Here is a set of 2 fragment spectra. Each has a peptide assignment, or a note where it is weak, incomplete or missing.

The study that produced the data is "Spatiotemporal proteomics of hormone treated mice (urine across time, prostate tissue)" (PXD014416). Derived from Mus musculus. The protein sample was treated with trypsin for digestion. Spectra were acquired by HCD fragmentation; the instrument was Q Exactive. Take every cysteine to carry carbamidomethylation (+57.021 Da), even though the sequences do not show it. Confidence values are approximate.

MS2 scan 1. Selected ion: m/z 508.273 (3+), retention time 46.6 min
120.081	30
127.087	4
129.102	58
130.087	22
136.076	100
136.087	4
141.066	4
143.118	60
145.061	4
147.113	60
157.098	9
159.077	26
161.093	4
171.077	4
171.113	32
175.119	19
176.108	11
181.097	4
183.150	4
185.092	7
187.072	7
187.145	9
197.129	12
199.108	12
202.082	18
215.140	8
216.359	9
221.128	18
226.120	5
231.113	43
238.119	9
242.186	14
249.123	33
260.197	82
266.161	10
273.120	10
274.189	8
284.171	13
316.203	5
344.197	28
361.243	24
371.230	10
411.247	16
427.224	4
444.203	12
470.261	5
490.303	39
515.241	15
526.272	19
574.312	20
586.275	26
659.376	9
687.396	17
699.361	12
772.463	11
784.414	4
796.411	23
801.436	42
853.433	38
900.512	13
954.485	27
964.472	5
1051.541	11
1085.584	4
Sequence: GLITSPTGPLAACHK
How sure: low
Other possibilities: GLLTSPTGPLAACHK, low
Labelled peaks under the best match:
m/z 129.102: y_1-H2O
m/z 130.087: y_1-NH3
m/z 143.118: a_2
m/z 147.113: y_1
m/z 171.113: b_2
m/z 266.161: y_2-H2O
m/z 284.171: y_2
m/z 427.224: y_8++
m/z 444.203: y_3
m/z 515.241: y_4
m/z 526.272: y_10++
m/z 586.275: y_5
m/z 699.361: y_6
m/z 796.411: y_7
m/z 853.433: y_8
m/z 954.485: y_9
m/z 1051.541: y_10

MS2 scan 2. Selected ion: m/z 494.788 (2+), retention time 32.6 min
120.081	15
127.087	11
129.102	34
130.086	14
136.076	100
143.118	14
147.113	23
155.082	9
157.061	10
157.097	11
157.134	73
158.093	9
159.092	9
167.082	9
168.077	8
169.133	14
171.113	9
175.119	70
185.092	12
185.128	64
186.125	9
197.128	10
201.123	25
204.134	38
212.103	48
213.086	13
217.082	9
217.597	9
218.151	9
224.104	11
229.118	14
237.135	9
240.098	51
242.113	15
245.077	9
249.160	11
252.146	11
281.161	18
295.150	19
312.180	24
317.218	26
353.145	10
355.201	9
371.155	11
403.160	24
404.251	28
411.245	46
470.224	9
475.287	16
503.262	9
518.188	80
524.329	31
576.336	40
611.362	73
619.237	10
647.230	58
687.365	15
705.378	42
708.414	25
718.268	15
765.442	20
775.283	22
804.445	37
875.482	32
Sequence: IAVETASLGK
How sure: low
Other possibilities: IAVETASIGK, low
Labelled peaks under the best match:
m/z 129.102: y_1-H2O
m/z 130.086: y_1-NH3
m/z 147.113: y_1
m/z 157.134: a_2
m/z 185.128: b_2
m/z 186.125: y_2-H2O
m/z 204.134: y_2
m/z 317.218: y_3
m/z 404.251: y_4
m/z 475.287: y_5
m/z 576.336: y_6
m/z 687.365: y_7-H2O
m/z 705.378: y_7
m/z 804.445: y_8
m/z 875.482: y_9